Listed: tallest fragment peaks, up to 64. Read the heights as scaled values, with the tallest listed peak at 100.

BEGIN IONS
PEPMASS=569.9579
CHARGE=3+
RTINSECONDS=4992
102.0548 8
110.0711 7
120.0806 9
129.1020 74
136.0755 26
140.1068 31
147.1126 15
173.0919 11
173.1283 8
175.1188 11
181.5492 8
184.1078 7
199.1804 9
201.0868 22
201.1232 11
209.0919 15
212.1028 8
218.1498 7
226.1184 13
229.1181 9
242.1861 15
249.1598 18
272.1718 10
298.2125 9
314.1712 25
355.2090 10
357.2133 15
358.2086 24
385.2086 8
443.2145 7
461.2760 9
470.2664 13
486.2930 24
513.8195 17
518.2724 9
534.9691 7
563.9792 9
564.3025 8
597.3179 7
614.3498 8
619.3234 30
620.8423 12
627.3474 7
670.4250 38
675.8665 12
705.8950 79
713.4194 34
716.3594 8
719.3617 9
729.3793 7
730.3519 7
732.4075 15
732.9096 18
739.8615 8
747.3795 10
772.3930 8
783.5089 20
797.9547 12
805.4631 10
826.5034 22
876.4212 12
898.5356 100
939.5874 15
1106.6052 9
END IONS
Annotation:
- 147.1126: y1
- 218.1498: y2
- 355.2090: y3
- 518.2724: y4
- 619.3234: y5
- 747.3795: y6
- 876.4212: y7
- 716.3594: y11^2
- 461.2760: b3
- 719.3617: b5
- 129.1020: y1-H2O
- 201.1232: y2-NH3
- 730.3519: y6-NH3
- 249.1598: a2
- 102.0548: Imm-E
- 110.0711: Imm-H
- 136.0755: Imm-Y
Potential peptides:
1) LYK[Propionyl]EELEQTYHAK [fairly confident]
PTMs: propionylation on K3 | Monoisotopic mass: 1706.8516 Da | Error: +0.2 ppm | Explained intensity: 25% | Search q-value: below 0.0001 | Protein match: Lamin-B1 (LMNB1, P20700) | Residues: 259-271

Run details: Organisms in this study: Escherichia coli and Homo sapiens. Recorded for this sample: strain: A549; material: cells; treatment: no fixation; dose: 1 mM labeling reagent; time: 30 min labeling; medium: Ham's F-12K with 10% FBS. The digestion used trypsin. Which instrument and fragmentation? Orbitrap Eclipse and HCD.